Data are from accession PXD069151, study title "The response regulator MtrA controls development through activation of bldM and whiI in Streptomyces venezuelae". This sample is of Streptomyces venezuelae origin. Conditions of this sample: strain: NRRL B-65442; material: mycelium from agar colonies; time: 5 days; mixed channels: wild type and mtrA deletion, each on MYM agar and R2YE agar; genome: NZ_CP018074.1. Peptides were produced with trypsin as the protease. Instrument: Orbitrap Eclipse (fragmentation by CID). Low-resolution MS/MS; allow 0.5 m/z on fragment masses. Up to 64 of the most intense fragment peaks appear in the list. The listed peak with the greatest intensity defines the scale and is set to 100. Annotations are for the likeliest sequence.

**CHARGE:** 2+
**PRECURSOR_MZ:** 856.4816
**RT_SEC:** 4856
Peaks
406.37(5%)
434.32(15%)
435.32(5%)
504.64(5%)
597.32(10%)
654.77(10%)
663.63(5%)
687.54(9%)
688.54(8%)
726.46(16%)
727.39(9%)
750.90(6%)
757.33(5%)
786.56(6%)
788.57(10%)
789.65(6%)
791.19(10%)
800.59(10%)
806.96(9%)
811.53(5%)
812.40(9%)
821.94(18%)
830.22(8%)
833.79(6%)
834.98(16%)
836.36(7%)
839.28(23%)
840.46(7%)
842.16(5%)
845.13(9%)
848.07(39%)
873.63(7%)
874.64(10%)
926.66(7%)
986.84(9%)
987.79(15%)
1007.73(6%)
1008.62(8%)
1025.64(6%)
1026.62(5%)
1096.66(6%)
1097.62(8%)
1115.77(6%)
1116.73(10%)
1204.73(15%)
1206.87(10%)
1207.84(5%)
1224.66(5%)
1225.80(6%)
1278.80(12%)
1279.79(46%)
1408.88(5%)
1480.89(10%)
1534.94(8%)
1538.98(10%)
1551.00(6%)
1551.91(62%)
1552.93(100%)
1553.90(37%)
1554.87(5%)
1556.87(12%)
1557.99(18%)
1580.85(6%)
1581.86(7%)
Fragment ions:
* 406.37 = a1
* 434.32 = b1
* 435.32 = b1 M+1
* 597.32 = b2
* 687.54 = y6
* 726.46 = b3
* 727.39 = b3 M+1
* 786.56 = y7
* 811.53 = a4
* 873.63 = y8
* 926.66 = b5
* 986.84 = y9
* 1007.73 = b6-H2O
* 1025.64 = b6
* 1026.62 = b6 M+1
* 1096.66 = b7
* 1097.62 = y10-H2O
* 1115.77 = y10
* 1224.66 = b8
* 1278.80 = y11
Peptide call: (tmtpro)-EYELSVAQTVLR 0.99
Molecular formula: C70[13C]7H127N17[15N]2O24
Monoisotopic mass: 1710.9477 Da
Mass error: +0.6 ppm
Matched intensity: 20%
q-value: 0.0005
Measured neutral mass: 1710.949 Da
Order not shown by the fragments: T9-R12